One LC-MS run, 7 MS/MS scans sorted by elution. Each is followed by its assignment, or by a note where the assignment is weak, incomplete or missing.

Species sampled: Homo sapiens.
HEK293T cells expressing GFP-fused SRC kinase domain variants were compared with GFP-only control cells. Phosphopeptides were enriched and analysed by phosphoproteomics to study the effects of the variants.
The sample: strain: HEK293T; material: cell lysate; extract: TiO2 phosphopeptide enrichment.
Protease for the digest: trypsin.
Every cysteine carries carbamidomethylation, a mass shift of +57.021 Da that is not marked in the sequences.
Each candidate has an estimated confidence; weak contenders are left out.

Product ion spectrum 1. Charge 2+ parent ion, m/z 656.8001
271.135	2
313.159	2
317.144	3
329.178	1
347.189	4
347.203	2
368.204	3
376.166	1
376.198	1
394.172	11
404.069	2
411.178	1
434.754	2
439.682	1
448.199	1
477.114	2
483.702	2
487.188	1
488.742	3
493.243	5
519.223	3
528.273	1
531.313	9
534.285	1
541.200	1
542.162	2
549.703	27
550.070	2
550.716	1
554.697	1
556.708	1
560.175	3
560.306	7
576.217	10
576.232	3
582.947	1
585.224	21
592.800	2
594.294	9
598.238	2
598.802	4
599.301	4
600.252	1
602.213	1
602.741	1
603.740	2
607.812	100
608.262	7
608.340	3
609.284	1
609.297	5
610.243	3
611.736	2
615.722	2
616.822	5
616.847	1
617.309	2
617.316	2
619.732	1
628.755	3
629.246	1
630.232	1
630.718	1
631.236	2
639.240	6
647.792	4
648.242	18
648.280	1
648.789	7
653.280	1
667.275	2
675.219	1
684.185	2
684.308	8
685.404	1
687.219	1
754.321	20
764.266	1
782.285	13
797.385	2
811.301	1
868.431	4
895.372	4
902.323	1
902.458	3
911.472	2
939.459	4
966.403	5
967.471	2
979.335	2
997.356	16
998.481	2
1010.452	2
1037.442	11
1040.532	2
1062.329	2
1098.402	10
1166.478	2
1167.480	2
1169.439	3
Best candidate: RSS(ph)QAGDIAAEK, probability 0.65 / RS(ph)SQAGDIAAEK, probability 0.35
Fragment matches under the best match: 313.159 = b3-H3PO4+ | 329.178 = y3-H2O+ | 347.189 = y3+ | 439.682 = b8-NH3++ | 483.702 = b9++ | 519.223 = b10++ | 531.313 = y5+ | 607.812 = p-H3PO4++ | 610.243 = b5+ | 647.792 = p-H2O++ | 648.280 = p-NH3++ | 684.308 = b7-H3PO4+ | 764.266 = b7-H2O+ | 782.285 = b7+ | 797.385 = b8-H3PO4+ | 868.431 = b9-H3PO4+ | 895.372 = b8+ | 902.458 = y9+ | 939.459 = b10-H3PO4+ | 966.403 = b9+ | 1037.442 = b10+ | 1166.478 = b11+

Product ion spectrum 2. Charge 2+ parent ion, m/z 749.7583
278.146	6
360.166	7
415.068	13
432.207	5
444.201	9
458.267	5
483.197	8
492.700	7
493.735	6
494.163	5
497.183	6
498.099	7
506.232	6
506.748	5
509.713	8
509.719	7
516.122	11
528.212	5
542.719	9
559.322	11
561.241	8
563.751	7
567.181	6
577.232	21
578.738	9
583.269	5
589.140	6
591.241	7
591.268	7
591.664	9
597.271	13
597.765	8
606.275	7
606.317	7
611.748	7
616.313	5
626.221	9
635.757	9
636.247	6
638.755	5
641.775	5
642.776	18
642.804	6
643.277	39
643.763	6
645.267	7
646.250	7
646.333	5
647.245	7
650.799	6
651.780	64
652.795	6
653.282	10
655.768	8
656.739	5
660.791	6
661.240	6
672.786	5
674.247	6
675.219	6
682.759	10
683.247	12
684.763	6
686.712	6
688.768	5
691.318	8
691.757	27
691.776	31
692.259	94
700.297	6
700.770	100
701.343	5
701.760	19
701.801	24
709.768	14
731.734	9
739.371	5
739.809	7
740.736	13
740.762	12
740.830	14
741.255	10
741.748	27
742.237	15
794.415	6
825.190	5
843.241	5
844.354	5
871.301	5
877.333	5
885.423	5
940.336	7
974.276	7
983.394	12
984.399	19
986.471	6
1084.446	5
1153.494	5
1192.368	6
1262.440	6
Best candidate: CSS(ph)TPCS(ph)PMRR, probability 0.95
Mass error: +3.7 ppm; Matched intensity: 23%
Fragment matches: 415.068 = b3+ | 483.197 = y7-H2O++ | 493.735 = y8-H3PO4++ | 498.099 = b4-H2O+ | 516.122 = b4+ | 542.719 = y8++ | 559.322 = y4+ | 577.232 = y9-H3PO4++ | 626.221 = y9++ | 675.219 = b6-H3PO4+ | 700.770 = p-H3PO4++ | 740.762 = p-H2O++ | 741.255 = p-NH3++ | 885.423 = y7-H3PO4+ | 983.394 = y7+ | 986.471 = y8-H3PO4+ | 1084.446 = y8+

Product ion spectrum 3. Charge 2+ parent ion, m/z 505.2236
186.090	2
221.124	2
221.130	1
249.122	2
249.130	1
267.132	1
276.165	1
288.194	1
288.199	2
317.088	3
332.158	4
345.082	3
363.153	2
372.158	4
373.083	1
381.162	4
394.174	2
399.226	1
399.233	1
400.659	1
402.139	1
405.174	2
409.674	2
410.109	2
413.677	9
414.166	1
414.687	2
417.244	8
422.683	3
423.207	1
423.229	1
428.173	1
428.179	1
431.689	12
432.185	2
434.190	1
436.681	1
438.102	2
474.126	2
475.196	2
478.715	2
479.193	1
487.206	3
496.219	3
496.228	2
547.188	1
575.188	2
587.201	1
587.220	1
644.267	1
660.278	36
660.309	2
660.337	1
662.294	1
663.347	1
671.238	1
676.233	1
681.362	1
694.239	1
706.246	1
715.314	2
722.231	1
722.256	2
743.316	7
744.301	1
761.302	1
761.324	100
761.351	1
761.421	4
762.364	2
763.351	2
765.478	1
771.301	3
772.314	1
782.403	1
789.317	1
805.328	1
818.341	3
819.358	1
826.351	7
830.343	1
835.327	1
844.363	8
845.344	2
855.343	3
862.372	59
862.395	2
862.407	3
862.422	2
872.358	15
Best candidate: FTTY(ph)EIR, probability 0.99
Mass error: +0.9 ppm; Matched intensity: 67%; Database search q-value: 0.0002
Fragment matches: 221.130 = a2+ | 249.122 = b2+ | 288.199 = y2+ | 317.088 = int. TY(ph)-CO | 332.158 = b3-H2O+ | 345.082 = int. TY(ph) | 372.158 = y5-H2O++ | 381.162 = y5++ | 399.233 = y3-H2O+ | 417.244 = y3+ | 422.683 = y6-H2O++ | 431.689 = y6++ | 474.126 = int. TY(ph)E | 496.219 = p-H2O++ | 575.188 = b4-H2O+ | 660.278 = y4+ | 722.231 = b5+ | 743.316 = y5-H2O+ | 744.301 = y5-NH3+ | 761.324 = y5+ | 835.327 = b6+ | 844.363 = y6-H2O+ | 845.344 = y6-NH3+ | 862.372 = y6+

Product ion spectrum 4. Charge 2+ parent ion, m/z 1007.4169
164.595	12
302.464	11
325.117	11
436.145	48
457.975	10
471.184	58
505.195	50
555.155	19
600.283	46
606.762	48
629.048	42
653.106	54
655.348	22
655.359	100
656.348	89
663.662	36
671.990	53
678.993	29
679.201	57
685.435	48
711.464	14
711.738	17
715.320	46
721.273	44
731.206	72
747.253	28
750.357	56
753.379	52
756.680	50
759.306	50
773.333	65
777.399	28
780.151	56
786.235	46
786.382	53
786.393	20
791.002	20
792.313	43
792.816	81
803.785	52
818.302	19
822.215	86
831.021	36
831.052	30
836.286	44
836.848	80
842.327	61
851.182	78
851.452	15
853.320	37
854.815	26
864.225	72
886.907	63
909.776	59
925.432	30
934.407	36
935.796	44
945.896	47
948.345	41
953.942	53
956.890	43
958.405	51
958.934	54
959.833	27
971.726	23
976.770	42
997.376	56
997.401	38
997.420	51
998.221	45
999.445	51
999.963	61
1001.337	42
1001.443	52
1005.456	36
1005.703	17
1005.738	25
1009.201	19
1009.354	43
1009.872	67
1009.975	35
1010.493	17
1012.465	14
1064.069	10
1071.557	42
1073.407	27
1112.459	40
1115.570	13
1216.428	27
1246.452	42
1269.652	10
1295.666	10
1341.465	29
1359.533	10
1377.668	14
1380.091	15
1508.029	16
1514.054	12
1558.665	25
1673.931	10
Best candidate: NTSSDNS(ph)DVEVMPAQSPR, probability 0.25 / NTSS(ph)DNSDVEVMPAQSPR, probability 0.15 / NT(ph)SSDNSDVEVMPAQSPR, probability 0.15 / NTS(ph)SDNSDVEVMPAQSPR, probability 0.05
Fragment matches under the best match: 505.195 = b5+ | 655.348 = y6+ | 786.235 = b7+ | 786.393 = y7+ | 1341.465 = b12-H2O+

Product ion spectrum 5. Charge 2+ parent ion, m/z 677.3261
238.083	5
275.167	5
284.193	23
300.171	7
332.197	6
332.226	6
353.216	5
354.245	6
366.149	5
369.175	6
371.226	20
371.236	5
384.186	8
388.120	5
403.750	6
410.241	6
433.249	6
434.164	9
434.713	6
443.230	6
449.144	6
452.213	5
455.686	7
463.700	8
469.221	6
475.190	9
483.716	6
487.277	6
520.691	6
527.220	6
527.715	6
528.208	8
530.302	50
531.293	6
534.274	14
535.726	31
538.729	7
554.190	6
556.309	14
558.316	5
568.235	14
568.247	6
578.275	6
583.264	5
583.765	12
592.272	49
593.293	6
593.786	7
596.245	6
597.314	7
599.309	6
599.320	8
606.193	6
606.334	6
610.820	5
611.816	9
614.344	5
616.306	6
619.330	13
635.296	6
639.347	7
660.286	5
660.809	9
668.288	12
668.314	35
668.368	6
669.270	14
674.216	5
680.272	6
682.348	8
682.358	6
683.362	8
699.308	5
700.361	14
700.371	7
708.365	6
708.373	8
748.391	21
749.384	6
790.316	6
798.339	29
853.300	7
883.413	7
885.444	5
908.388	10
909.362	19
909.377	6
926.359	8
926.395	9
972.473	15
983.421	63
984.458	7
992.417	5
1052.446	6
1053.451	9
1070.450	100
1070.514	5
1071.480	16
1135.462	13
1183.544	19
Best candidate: GLLSGQTS(ph)PTNAK, probability 0.98
Mass error: +2.9 ppm; Matched intensity: 53%
Fragment matches: 284.193 = b3+ | 332.197 = y3+ | 353.216 = b4-H2O+ | 371.226 = b4+ | 384.186 = int. PTNA | 410.241 = b5-H2O+ | 433.249 = y4+ | 443.230 = y9-H3PO4++ | 463.700 = y8++ | 527.220 = y10-NH3++ | 530.302 = y5+ | 535.726 = y10++ | 556.309 = b6+ | 583.264 = y11-H2O++ | 583.765 = y11-NH3++ | 592.272 = y11++ | 599.320 = y6-H3PO4+ | 639.347 = b7-H2O+ | 668.314 = p-H2O++ | 680.272 = y6-NH3+ | 700.361 = y7-H3PO4+ | 798.339 = y7+ | 885.444 = y9-H3PO4+ | 908.388 = y8-H2O+ | 909.377 = y8-NH3+ | 926.395 = y8+ | 972.473 = y10-H3PO4+ | 983.421 = y9+ | 1052.446 = y10-H2O+ | 1070.450 = y10+ | 1183.544 = y11+

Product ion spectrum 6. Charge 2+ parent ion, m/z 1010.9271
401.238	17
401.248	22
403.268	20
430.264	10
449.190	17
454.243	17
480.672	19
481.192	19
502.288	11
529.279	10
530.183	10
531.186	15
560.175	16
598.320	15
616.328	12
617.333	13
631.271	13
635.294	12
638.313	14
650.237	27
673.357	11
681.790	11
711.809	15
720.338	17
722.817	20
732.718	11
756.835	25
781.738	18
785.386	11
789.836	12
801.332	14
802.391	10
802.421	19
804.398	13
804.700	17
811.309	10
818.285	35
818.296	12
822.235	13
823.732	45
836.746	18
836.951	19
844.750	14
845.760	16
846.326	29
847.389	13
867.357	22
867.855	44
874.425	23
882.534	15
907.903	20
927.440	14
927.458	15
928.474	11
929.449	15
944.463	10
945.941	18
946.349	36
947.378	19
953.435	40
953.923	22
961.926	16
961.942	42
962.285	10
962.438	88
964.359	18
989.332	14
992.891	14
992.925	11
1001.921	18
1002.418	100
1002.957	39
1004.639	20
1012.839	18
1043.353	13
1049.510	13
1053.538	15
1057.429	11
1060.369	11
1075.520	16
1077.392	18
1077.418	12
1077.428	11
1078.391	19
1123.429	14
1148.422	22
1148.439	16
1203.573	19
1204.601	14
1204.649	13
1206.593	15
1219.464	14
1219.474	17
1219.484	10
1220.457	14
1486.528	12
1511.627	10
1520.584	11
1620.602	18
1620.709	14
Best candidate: STVLTNGEAAMQSSNSES(ph)K, probability 0.50 / STVLTNGEAAMQSSNS(ph)ESK, probability 0.35 / STVLTNGEAAMQSS(ph)NSESK, probability 0.10
Fragment matches under the best match: 401.238 = b4+ | 502.288 = b5+ | 530.183 = y4+ | 598.320 = b6-H2O+ | 616.328 = b6+ | 673.357 = b7+ | 802.391 = b8+ | 818.296 = y7+ | 867.357 = y16++ | 867.855 = y16++ iso1 | 927.440 = b10-NH3+ | 944.463 = b10+ | 946.349 = y8+ | 961.942 = p-H3PO4++ | 962.438 = p-H3PO4++ iso1 | 1001.921 = p-H2O++ | 1002.418 = p-NH3++ | 1060.369 = y9-NH3+ | 1075.520 = b11+ | 1077.392 = y9+ | 1078.391 = y9+ iso1 | 1148.422 = y10+ | 1203.573 = b12+ | 1219.464 = y11+ | 1220.457 = y11+ iso1 | 1620.602 = y15+

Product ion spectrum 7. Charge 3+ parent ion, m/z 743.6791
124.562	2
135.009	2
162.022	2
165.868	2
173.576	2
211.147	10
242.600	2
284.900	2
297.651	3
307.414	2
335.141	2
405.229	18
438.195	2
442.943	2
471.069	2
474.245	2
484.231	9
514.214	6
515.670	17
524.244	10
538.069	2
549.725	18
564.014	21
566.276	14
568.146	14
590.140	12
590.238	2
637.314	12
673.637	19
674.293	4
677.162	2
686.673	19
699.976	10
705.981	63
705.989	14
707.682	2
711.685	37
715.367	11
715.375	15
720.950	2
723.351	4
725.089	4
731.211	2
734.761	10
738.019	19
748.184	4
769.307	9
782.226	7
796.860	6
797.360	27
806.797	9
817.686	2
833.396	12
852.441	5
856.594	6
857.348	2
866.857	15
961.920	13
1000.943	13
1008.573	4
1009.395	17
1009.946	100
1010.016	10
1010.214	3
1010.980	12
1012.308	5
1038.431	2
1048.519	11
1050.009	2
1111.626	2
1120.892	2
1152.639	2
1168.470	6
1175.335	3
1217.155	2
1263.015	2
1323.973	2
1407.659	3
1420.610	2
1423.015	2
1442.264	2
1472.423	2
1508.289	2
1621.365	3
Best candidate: LPPEEASPY(ph)VVDHGESGPLR, probability 0.85 / LPPEEAS(ph)PYVVDHGESGPLR, probability 0.05
Mass error: +0.2 ppm; Matched intensity: 37%
Fragment matches under the best match: 211.147 = b2+ | 484.231 = y9++ | 514.214 = int. PEEAS | 566.276 = b5+ | 637.314 = b6+ | 673.637 = y18+++ | 705.981 = y19+++ | 715.375 = y7+ | 796.860 = y14++ | 852.441 = y8+ | 1000.943 = y18-H2O++ | 1009.946 = y18++ | 1048.519 = y10-H2O+